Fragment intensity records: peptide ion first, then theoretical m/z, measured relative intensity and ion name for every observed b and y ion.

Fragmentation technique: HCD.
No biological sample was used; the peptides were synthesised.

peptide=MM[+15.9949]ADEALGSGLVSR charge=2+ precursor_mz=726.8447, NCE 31
175.119 0.060 (y1)
262.151 0.100 (y2)
279.083 0.490 (b2)
350.120 0.180 (b3)
361.219 0.060 (y3)
465.147 0.160 (b4)
474.303 0.030 (y4)
531.325 0.120 (y5)
594.190 0.070 (b5)
618.357 0.150 (y6)
661.324 0.030 (y13++)
665.227 0.090 (b6)
675.378 1.000 (y7)
778.311 0.030 (b7)
788.462 0.590 (y8)
859.500 0.530 (y9)
988.542 0.360 (y10)
1103.569 0.370 (y11)
1174.606 0.890 (y12)
1321.642 0.030 (y13)

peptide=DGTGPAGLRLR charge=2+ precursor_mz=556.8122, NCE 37
173.056 0.040 (b2)
175.119 0.160 (y1)
274.103 0.030 (b3)
288.203 0.040 (y2)
307.708 0.010 (y5++)
331.125 0.010 (b4)
391.753 0.130 (y7++)
420.264 0.190 (y8++)
444.304 0.010 (y3)
470.788 0.070 (y9++)
499.299 1.000 (y10++)
614.410 0.040 (y5)
685.447 0.020 (y6)
782.500 0.050 (y7)
825.421 0.040 (b9)
839.521 0.040 (y8)
938.505 0.020 (b10)

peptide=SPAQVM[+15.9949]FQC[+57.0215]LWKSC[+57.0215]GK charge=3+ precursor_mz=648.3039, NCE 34
147.113 0.881 (y1)
185.092 0.763 (b2)
204.134 0.290 (y2)
256.129 0.921 (b3)
364.165 0.355 (y3)
383.189 0.171 (y6++)
384.188 0.250 (b4)
451.197 1.000 (y4)
483.256 0.184 (b5)
519.747 0.105 (y8++)
579.292 0.842 (y5)
583.776 0.118 (y9++)
630.292 0.303 (b6)
657.310 0.342 (y10++)
730.828 0.303 (y11++)
765.371 0.763 (y6)
780.362 0.263 (y12++)
844.391 0.145 (y13++)
878.455 0.329 (y7)
879.910 0.197 (y14++)
1038.486 0.447 (y8)
1166.545 0.158 (y9)
1313.613 0.237 (y10)

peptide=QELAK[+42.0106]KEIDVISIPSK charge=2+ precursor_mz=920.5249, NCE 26
147.113 0.020 (y1)
234.145 0.040 (y2)
258.108 0.050 (b2)
331.198 1.000 (y3)
371.193 0.030 (b3)
444.282 0.030 (y4)
531.314 0.120 (y5)
612.335 0.050 (b5)
699.914 0.040 (y12++)
743.466 0.100 (y7)
791.974 0.150 (y14++)
1100.620 0.150 (y10)
1228.715 0.190 (y11)
1309.736 0.040 (b11)
1509.852 0.170 (b13)

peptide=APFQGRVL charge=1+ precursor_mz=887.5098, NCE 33
169.097 0.200 (b2)
231.170 0.027 (y2)
316.166 0.187 (b3)
387.271 0.067 (y3)
444.224 0.373 (b4)
444.293 0.173 (y4)
501.246 0.080 (b5)
572.352 0.120 (y5)
657.347 1.000 (b6)
719.420 0.160 (y6)
756.415 0.387 (b7)
816.473 0.093 (y7)

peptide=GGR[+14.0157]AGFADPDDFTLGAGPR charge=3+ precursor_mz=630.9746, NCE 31
175.119 0.030 (y1)
272.172 0.030 (y2)
285.167 0.020 (b3)
329.193 0.150 (y3)
356.204 0.020 (b4)
373.683 0.040 (b8++)
400.230 0.110 (y4)
413.226 0.020 (b5)
422.209 0.030 (b9++)
457.252 0.730 (y5)
479.723 0.020 (b10++)
537.236 0.080 (b11++)
560.294 0.060 (b6)
570.336 0.460 (y6)
573.283 0.180 (y11++)
610.770 0.060 (b12++)
661.294 0.080 (b13++)
671.383 0.470 (y7)
746.358 1.000 (b8)
818.452 0.210 (y8)
933.479 0.210 (y9)
958.438 0.060 (b10)
1048.506 0.130 (y10)
1073.465 0.190 (b11)
1145.559 0.070 (y11)
1220.533 0.030 (b12)

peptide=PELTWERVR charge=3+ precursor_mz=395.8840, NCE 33
175.119 0.370 (y1)
215.648 0.080 (y3++)
227.103 0.120 (b2)
274.187 0.060 (y2)
280.169 0.030 (y4++)
340.187 0.030 (b3)
373.209 0.080 (y5++)
423.733 0.230 (y6++)
430.288 0.050 (y3)
441.234 0.020 (b4)
480.275 0.690 (y7++)
544.796 1.000 (y8++)
559.331 0.040 (y4)
745.410 0.060 (y5)
846.458 0.070 (y6)

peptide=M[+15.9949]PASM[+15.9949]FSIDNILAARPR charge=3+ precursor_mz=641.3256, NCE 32
175.119 0.100 (y1)
245.095 0.340 (b2)
272.172 0.100 (y2)
285.677 0.010 (y5++)
316.133 0.200 (b3)
342.219 0.060 (y6++)
398.761 0.020 (y7++)
403.165 0.050 (b4)
428.273 0.010 (y3)
455.783 0.520 (y8++)
499.310 0.060 (y4)
513.296 0.150 (y9++)
550.200 0.020 (b5)
569.838 0.170 (y10++)
570.347 0.230 (y5)
613.354 0.660 (y11++)
683.431 0.170 (y6)
686.888 1.000 (y12++)
697.268 0.020 (b6)
760.406 0.210 (y13++)
803.922 0.590 (y14++)
839.441 0.330 (y15++)
887.967 0.190 (y16++)
910.558 0.040 (y8)
1012.411 0.010 (b9)
1025.585 0.020 (y9)
1126.454 0.020 (b10)